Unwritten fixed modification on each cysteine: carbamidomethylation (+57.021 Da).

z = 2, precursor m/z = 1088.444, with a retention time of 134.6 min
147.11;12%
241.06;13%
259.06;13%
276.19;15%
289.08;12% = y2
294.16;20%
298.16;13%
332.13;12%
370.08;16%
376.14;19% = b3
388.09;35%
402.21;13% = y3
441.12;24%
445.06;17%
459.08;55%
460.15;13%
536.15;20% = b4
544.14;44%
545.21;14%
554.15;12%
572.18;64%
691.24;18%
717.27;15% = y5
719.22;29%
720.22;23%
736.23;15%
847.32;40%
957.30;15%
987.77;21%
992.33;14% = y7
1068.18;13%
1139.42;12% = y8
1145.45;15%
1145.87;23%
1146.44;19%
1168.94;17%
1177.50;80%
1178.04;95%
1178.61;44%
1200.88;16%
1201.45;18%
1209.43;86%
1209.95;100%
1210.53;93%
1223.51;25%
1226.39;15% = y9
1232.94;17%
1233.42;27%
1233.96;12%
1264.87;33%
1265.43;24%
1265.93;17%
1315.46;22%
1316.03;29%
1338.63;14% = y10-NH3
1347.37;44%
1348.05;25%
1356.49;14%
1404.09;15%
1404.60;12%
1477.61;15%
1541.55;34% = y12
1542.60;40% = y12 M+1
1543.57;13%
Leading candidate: [Acetyl]-M[Oxidation]EGCVGEESFQM[Oxidation]WELNR - 0.90
Modifications: acetylation on the N-terminus, oxidation on M1 and oxidation on M12 | Calculated monoisotopic mass: 2174.8707 Da | Intensity explained: 12% | Protein: Nestin (Nes, Q6P5H2) | Location: 1-17 | Stretches of unproven order: M1-G3, G6-E8, Q11-M12, W13-E14, N16-R17

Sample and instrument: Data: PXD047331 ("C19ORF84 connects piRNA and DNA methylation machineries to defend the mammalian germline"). Species sampled: Mus musculus. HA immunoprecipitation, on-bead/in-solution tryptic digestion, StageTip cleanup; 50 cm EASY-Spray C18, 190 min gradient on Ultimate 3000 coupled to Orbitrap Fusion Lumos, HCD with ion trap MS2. Digestion enzyme: trypsin. Instrument and fragmentation method: Orbitrap Fusion Lumos, HCD. Expect fragment mass errors of up to 0.5 m/z.